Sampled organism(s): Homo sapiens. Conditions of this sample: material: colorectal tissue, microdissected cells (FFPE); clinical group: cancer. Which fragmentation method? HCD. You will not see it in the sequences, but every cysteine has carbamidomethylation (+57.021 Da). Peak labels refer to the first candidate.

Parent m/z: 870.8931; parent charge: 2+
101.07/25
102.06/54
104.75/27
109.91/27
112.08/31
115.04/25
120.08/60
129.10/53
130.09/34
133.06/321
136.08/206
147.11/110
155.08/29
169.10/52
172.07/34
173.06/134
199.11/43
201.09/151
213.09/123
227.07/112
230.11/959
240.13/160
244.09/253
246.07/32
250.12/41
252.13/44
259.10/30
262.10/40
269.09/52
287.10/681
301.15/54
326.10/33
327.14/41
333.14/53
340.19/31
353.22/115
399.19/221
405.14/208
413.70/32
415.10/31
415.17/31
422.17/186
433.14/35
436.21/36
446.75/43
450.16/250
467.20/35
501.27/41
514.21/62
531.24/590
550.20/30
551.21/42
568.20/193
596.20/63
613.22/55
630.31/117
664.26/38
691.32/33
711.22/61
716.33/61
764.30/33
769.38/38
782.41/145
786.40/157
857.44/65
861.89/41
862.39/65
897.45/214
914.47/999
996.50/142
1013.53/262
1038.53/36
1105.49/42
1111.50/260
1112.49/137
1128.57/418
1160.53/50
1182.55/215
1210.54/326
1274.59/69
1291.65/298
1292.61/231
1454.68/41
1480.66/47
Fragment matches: 133.06 y1 +N; 262.10 y2 +E; 333.14 y3 +A; 531.24 y5 +PT; 630.31 y6 +V; 786.40 y7 +R; 857.44 y8 +A; 914.47 y9 +G; 1013.53 y10 +V; 1128.57 y11 +D; 1291.65 y12 +Y; 1454.68 y13 +Y; 173.06 b2 +DG; 287.10 b3 +N; 450.16 b4 +Y; 613.22 b5 +Y; 1111.50 b10; 1210.54 b11 +V; 244.09 y2-H2O; 514.21 y5-NH3; 769.38 y7-NH3; 897.45 y9-NH3; 996.50 y10-NH3; 1274.59 y12-NH3; 269.09 b3-H2O; 433.14 b4-NH3; 596.20 b5-NH3; 711.22 b6-NH3; 259.10 a3; 422.17 a4; 1182.55 a11; 861.89 precursor-H2O++; 862.39 precursor-NH3++; 172.07 int(GN); 199.11 int(PT); 201.09 int(AE); 399.19 int(PTAE); 102.06 imm(E); 136.08 imm(Y)
Putative peptide: DGNYYDVGARVPTAEN
Certainty: 99%
Calculated monoisotopic mass: 1739.7751 Da
Error: -2.0 ppm
Explained intensity: 66%
Bonds covered: 13 of 15
Organism: Homo sapiens
Order not shown by the fragments: D1-G2, P12-T13